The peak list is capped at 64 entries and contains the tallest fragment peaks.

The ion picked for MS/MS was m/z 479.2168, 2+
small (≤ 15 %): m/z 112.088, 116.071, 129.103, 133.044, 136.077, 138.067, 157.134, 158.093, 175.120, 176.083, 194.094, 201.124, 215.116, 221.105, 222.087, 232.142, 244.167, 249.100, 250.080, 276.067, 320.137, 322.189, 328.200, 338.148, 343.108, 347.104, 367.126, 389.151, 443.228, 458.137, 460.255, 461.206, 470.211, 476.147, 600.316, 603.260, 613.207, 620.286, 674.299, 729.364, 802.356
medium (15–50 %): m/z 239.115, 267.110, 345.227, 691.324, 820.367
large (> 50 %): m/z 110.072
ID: HEAC(cam)DLGR 0.99
Calculated monoisotopic mass: 956.4134 Da
Error: +5.9 ppm
Share of listed intensity explained: 89%
Bonds covered: 7 of 7
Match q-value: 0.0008
Precursor neutral mass: 956.419 Da
Order taken from the database: none
Identified fragments: 110.07 -> H immonium; 112.09 -> R-17 immonium; 133.04 -> C(cam) immonium; 158.09 -> y1-17; 175.12 -> y1; 215.12 -> y2-17; 232.14 -> y2; 239.12 -> a2; 249.10 -> b2-18; 267.11 -> b2; 276.07 -> int(C(cam)D); 320.14 -> b3-18; 328.20 -> y3-17; 338.15 -> b3; 345.23 -> y3; 347.10 -> int(AC(cam)D); 389.15 -> int(C(cam)DL); 443.23 -> y4-17; 460.26 -> y4; 470.21 -> p-18^2; 476.15 -> int(EAC(cam)D); 603.26 -> y5-17; 613.21 -> b5; 620.29 -> y5; 674.30 -> y6-17; 691.32 -> y6; 802.36 -> y7-18; 820.37 -> y7

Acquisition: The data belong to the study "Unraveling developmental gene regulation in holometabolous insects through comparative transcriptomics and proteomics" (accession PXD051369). Organism of origin: Bombyx mori. Proteins were cut into peptides with trypsin. The spectra come from Orbitrap Exploris 480, and fragmentation was by HCD.